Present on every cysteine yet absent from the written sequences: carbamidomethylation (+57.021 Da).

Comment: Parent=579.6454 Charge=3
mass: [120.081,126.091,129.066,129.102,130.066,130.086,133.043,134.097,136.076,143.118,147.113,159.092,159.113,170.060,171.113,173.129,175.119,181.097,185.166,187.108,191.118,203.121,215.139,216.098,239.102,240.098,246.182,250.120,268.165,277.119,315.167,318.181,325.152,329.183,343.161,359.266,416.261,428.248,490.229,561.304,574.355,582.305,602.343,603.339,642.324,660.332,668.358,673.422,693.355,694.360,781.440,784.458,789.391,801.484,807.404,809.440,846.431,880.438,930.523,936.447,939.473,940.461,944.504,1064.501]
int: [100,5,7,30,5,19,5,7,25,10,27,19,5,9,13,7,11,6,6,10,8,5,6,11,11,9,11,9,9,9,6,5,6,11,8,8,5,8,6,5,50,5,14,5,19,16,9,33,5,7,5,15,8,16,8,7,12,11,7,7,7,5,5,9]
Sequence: (+42.01)-KFPSGTFEQVSQLVK (strong)
Chemical formula: C80H125N19O24
Calculated mass: 1735.9145 Da
Bond coverage: 10 of 14
Matched peaks: imm F at 120.081, y1-H2O+ at 129.102, y1-NH3+ at 130.086, a1+ at 143.118, y1+ at 147.113, int VS-CO at 159.113, b1+ at 171.113, int VS at 187.108, int SQ at 216.098, y2+ at 246.182, int FE at 277.119, int QVS at 315.167, b2+ at 318.181, int SQL at 329.183, int PSGT at 343.161, y3+ at 359.266, int VSQL at 428.248, int PSGTF at 490.229, y5+ at 574.355, b6-H2O+ at 642.324, b6+ at 660.332, y6+ at 673.422, y7-NH3+ at 784.458, b7-H2O+ at 789.391, y7+ at 801.484, b7+ at 807.404, y8+ at 930.523, b8+ at 936.447, b9+ at 1064.501

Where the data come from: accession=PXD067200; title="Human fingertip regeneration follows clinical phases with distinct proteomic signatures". Sample organism: Homo sapiens. Sample conditions: material: wound fluid; clinical group: fingertip amputation wound; treatment: silicone finger cap. Digested with trypsin. Which instrument? Q Exactive HF.